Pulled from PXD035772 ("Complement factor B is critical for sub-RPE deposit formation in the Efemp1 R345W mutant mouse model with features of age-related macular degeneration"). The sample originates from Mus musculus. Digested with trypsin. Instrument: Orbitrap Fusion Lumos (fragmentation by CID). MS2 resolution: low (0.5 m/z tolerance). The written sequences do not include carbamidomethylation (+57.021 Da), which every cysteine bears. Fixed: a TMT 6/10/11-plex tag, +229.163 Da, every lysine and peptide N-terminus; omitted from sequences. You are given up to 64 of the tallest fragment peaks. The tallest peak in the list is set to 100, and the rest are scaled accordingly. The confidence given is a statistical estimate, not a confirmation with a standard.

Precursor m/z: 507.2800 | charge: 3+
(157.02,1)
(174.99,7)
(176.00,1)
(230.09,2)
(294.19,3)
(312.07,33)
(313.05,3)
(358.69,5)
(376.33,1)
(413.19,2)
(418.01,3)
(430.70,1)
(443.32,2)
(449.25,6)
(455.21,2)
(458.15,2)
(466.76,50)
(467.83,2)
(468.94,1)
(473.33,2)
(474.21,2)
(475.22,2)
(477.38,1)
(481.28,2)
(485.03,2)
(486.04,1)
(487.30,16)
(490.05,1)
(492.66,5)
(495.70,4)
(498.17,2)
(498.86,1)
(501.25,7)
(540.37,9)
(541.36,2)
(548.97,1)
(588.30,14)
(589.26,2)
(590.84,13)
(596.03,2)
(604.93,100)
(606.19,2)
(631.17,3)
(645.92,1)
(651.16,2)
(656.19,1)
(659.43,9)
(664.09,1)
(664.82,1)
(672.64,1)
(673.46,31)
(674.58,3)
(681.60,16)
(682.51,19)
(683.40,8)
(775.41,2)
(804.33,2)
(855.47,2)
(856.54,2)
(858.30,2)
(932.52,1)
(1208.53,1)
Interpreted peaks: 174.99 y1, 312.07 y2, 588.30 y4, 804.33 y6, 358.69 b2(2+), 466.76 b4(2+), 540.37 b5(2+), 604.93 b6(2+), 673.46 b7(2+), 501.25 precursor-H2O(3+), 589.26 y4 iso1
Potential peptides: {"KETDFEHR": 0.98}
PTMs: only the fixed ones; Precursor error: -1.0 ppm; Matched intensity: 60%; Bonds covered: 5 of 7